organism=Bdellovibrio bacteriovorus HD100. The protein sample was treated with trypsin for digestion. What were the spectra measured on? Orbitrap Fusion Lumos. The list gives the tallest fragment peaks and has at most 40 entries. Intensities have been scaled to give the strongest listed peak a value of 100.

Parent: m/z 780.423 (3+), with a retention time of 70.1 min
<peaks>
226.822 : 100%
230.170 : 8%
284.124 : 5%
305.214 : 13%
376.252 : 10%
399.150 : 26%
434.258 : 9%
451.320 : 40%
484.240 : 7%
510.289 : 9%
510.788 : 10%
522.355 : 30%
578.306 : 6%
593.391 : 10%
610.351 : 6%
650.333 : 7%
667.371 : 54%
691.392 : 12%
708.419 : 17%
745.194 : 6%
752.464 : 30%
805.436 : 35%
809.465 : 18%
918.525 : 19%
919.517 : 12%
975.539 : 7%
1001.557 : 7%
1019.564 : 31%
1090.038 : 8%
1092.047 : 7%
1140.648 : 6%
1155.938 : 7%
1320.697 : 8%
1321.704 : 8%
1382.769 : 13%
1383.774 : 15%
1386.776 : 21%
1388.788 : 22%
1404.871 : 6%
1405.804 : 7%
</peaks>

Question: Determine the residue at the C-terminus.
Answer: K, that is, lysine.

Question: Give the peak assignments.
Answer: 451.32 = y1; 522.36 = y2; 593.39 = y3; 708.42 = y4; 809.47 = y5; 1320.70 = y10; 434.26 = b1; 578.31 = b3; 691.39 = b4; 805.44 = b5; 918.53 = b6; 1019.56 = b7; 510.29 = y7-H2O^2; 1001.56 = b7-H2O; 284.12 = internal-PAD; 399.15 = internal-PADD; 305.21 = cleaved tag; 510.79 = y7-H2O^2+i; 1321.70 = y10+i

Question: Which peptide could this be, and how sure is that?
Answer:
#1 (tmtpro)-ESGLNITPADDLTDAAK(tmtpro) - 0.99

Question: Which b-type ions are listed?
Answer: b1, b3, b4, b5, b6 and b7.

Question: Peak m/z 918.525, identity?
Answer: The signal at m/z 918.525 corresponds to b6, namely the first 6 residues (ESGLNI), charge 1+.

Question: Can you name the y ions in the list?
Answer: y1, y2, y3, y4, y5 and y10.

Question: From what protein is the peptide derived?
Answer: Succinate--CoA ligase [ADP-forming] subunit beta (sucC, A0A150WQP4), residues 363 to 379.